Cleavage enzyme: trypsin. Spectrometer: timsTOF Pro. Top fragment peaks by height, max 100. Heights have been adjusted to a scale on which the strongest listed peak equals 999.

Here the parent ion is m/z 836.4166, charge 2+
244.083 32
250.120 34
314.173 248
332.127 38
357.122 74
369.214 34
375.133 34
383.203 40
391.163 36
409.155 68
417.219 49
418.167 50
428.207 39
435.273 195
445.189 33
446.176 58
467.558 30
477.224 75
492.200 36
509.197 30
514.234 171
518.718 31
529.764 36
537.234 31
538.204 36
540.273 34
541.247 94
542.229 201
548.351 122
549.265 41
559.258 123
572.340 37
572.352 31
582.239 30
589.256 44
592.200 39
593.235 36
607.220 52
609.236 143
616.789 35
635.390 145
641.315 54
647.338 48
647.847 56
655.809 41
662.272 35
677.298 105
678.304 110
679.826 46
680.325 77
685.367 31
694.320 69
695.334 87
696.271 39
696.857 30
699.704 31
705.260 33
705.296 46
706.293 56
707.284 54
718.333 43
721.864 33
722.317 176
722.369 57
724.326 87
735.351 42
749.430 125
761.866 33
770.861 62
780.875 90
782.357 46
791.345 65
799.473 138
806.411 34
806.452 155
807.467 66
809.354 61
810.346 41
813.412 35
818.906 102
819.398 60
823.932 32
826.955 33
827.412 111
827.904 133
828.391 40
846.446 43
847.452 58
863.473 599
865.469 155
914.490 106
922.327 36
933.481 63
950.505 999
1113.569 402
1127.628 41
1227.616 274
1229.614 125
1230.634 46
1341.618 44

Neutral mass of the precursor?
1670.819 Da, the result of (m/z minus 1.00728) times 2.

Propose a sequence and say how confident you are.
IAEMNYSGGNSIFIR
Conf.: confident
Lower-ranked matches: none found

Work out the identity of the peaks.
- 314.173: b(3)
- 332.127: int AEM
- 357.122: int EMN-H2O
- 375.133: int EMN
- 409.155: int MNY
- 435.273: y(3)
- 541.247: b(5)-H2O
- 542.229: b(5)-NH3
- 548.351: y(4)
- 559.258: b(5)
- 635.390: y(5)
- 679.826: y(12)²⁺
- 694.320: a(6)
- 705.296: b(6)-NH3
- 722.317: b(6)
- 735.351: y(13)-H2O²⁺
- 749.430: y(6)
- 770.861: y(14)-H2O²⁺
- 791.345: b(7)-H2O
- 806.452: y(7)
- 809.354: b(7)
- 827.412: precursor-H2O²⁺
- 827.904: precursor-NH3²⁺
- 846.446: y(8)-NH3
- 863.473: y(8)
- 933.481: y(9)-NH3
- 950.505: y(9)
- 1113.569: y(10)
- 1227.616: y(11)
- 1341.618: y(12)-NH3

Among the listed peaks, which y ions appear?
y3, y4, y5, y6, y7, y8, y9, y10, y11 and y12.